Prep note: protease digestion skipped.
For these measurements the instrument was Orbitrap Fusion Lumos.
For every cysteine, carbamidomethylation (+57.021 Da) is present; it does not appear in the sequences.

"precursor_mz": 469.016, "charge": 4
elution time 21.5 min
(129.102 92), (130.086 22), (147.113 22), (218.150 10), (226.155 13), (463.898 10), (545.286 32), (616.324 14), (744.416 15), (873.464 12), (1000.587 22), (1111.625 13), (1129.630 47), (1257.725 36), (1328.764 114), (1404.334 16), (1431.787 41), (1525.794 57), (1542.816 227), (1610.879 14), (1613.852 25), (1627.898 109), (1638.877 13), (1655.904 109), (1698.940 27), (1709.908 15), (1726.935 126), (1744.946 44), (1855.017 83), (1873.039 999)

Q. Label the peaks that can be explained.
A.
m/z 129.102: y1-H2O
m/z 130.086: y1-NH3
m/z 147.113: y1
m/z 218.150: y2
m/z 545.286: b4
m/z 616.324: b5
m/z 744.416: b6
m/z 873.464: b7
m/z 1000.587: y8
m/z 1111.625: y9-H2O
m/z 1129.630: y9
m/z 1257.725: y10
m/z 1328.764: y11
m/z 1525.794: b12-NH3
m/z 1542.816: b12
m/z 1627.898: a13
m/z 1638.877: b13-NH3
m/z 1655.904: b13
m/z 1698.940: y14-H2O
m/z 1709.908: b14-NH3
m/z 1726.935: b14
m/z 1873.039: p

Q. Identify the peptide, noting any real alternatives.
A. RMKEAKEKRQEQIAK (confidence 99%)

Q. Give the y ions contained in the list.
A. y1, y2, y8, y9, y10 and y11.

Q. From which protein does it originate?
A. Small ribosomal subunit protein eS6 (RPS6, P62753), residues 216 to 230.